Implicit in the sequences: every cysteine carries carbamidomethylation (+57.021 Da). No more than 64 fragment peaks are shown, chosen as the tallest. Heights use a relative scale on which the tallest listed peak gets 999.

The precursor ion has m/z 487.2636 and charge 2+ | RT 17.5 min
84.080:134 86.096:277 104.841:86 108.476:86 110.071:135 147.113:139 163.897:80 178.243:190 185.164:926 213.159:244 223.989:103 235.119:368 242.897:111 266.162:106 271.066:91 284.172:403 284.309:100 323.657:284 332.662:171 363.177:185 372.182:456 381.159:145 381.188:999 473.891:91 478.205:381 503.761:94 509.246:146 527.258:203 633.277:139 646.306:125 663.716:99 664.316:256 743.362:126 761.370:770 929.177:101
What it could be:
1. LVPHQDHK	0.99
Formula: C43H68N14O12 | Theoretical neutral mass: 972.5141 Da | Bonds covered: 5 of 7 | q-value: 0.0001 | Neutral mass: 972.513 Da | Order not fixed by the main ion series: L1-V2, Q5-D6
Peak annotations: 147.113 y1; 284.172 y2; 527.258 y4; 664.316 y5; 332.662 y5²⁺; 761.370 y6; 381.188 y6²⁺; 213.159 b2; 266.162 y2-H2O; 509.246 y4-H2O; 646.306 y5-H2O; 323.657 y5-H2O²⁺; 743.362 y6-H2O; 372.182 y6-H2O²⁺; 185.164 a2; 235.119 internal PH; 363.177 internal PHQ; 478.205 internal PHQD; 84.080 Imm-K-NH3; 86.096 Imm-L/I; 110.071 Imm-H

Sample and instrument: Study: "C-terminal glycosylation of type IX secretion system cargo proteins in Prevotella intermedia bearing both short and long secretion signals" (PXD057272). Biological source: Prevotella intermedia ATCC 25611 = DSM 20706. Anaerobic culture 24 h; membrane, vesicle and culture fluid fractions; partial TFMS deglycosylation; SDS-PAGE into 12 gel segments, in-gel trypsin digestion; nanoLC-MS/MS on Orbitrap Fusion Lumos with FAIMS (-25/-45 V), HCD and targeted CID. Recorded for this sample: strain: ATCC 25611; medium: brain-heart infusion and tryptic soy broth with hemin, vitamin K and cysteine; time: 24 h growth. The protease used was trypsin. These spectra were measured on Orbitrap Fusion Lumos.